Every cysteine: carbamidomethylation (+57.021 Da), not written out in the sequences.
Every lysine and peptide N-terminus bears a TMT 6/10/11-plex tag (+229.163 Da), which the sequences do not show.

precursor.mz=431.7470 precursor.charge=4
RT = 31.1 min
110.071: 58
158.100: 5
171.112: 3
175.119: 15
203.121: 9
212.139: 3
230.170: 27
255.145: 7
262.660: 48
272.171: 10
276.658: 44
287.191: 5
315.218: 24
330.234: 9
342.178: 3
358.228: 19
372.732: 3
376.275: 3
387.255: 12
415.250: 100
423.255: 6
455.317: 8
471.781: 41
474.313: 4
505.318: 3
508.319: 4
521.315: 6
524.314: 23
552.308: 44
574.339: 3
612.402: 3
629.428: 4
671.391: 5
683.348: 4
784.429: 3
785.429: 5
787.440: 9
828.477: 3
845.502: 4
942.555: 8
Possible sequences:
1. GAGHMVPTDKPR [99%]
Chemical formula: C69[13C]8H128N20[15N]2O20S
Error: -0.9 ppm
Share of listed intensity explained: 84%
Taxon: Mus musculus
Measured neutral mass: 1722.959 Da
Stretches of unproven order: none
Ion assignments:
110.071: 58 immonium H
158.100: 5 n/a
171.112: 3 n/a
175.119: 15 y1
203.121: 9 n/a
212.139: 3 n/a
230.170: 27 cleaved tag
255.145: 7 y2-NH3
262.660: 48 n/a
272.171: 10 y2
276.658: 44 b4 2+
287.191: 5 b1
315.218: 24 y3 2+
330.234: 9 a2
342.178: 3 b5 2+
358.228: 19 b2
372.732: 3 y4 2+
376.275: 3 n/a
387.255: 12 a3
415.250: 100 b3
423.255: 6 y5 2+
455.317: 8 int KP
471.781: 41 y6 2+
474.313: 4 n/a
505.318: 3 n/a
508.319: 4 n/a
521.315: 6 y7 2+
524.314: 23 a4
552.308: 44 b4
574.339: 3 int TDK
612.402: 3 y3-NH3
629.428: 4 y3
671.391: 5 int PTDK
683.348: 4 b5
784.429: 3 n/a
785.429: 5 n/a
787.440: 9 n/a
828.477: 3 y5-NH3
845.502: 4 y5
942.555: 8 y6

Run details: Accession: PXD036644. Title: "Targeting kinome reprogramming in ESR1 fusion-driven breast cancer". The study covers Homo sapiens and Mus musculus. Sample conditions: material: patient-derived xenograft tumor; clinical group: ER-positive breast cancer; fraction: 04. Proteins were subjected to digestion with trypsin. MS instrument: LTQ Orbitrap | fragmentation: HCD.